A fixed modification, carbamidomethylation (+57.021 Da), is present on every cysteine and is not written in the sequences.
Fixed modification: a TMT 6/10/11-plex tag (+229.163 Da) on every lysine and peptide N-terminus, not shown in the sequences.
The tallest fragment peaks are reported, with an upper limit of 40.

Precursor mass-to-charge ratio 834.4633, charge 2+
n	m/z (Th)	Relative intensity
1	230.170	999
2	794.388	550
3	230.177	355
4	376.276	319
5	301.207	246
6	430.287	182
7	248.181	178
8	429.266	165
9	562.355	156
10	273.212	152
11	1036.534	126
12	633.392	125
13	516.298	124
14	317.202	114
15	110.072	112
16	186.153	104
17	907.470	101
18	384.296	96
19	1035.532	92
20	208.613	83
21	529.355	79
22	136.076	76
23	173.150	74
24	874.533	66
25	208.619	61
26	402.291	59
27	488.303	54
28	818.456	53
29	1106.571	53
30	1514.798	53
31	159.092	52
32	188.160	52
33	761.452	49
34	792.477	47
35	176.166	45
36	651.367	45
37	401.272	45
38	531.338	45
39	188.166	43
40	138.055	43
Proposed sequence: AQSYDIQAWK - secure
Calculated monoisotopic mass: 1666.9085 Da
Precursor mass error: +2.2 ppm
Bond coverage: 8 of 9
Source protein: PH-interacting protein (PHIP, Q8WWQ0)
Position in protein: 1313-1322
Species: Homo sapiens
Observed mass: 1666.912 Da
Residues the ladder does not order: Y4-D5
Peak labels: 230.170 whole tag; 794.388 b5; 376.276 y1; 301.207 b1; 429.266 b2; 562.355 y2; 273.212 a1; 633.392 y3; 516.298 b3; 907.470 b6; 1035.532 b7; 136.076 Y immonium; 874.533 y5; 488.303 a3; 1106.571 b8; 159.092 W immonium; 761.452 y4; 401.272 a2

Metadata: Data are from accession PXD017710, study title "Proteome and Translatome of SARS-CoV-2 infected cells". Sampled organism(s): Homo sapiens. Recorded for this sample: run type: fraction series; material: cells; fraction: 5. Proteins were subjected to digestion with trypsin. Fragmentation by HCD; spectra measured on Q Exactive HF.